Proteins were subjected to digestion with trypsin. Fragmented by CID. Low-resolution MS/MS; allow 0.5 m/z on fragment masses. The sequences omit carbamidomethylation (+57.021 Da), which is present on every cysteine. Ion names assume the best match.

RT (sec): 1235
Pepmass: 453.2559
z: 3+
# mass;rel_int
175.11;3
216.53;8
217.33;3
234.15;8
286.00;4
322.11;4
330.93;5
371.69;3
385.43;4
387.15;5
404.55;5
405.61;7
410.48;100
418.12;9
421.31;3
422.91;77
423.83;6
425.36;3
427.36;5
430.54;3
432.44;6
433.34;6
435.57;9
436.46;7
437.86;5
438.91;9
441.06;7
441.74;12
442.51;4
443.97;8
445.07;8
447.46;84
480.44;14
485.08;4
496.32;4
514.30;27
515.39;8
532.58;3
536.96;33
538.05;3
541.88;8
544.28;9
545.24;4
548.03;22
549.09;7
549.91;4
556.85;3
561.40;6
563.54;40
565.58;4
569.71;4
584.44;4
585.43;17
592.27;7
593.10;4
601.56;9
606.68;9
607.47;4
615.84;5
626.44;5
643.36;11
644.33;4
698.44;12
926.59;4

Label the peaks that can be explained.
y1 at 175.11, y3 at 432.44, y4 at 561.40, y5^2 at 330.93, y7^2 at 422.91, y8^2 at 480.44, y9^2 at 536.96, y10^3 at 410.48, b4 at 514.30, b5 at 585.43, b6 at 698.44, b8 at 926.59, b9^2 at 541.88, y4-NH3 at 544.28, y5-NH3 at 643.36, b4-H2O at 496.32, prec-H2O^3 at 447.46, b4 13C at 515.39, y4-NH3 13C at 545.24, y5-NH3 13C at 644.33

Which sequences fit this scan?
ERIDAIVERTR
Confidence: very strong, 99%

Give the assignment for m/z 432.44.
The ion observed at m/z 432.44 is y3. It represents the last 3 residues (RTR), charge 1+.

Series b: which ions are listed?
b4, b5, b6, b8 and b9.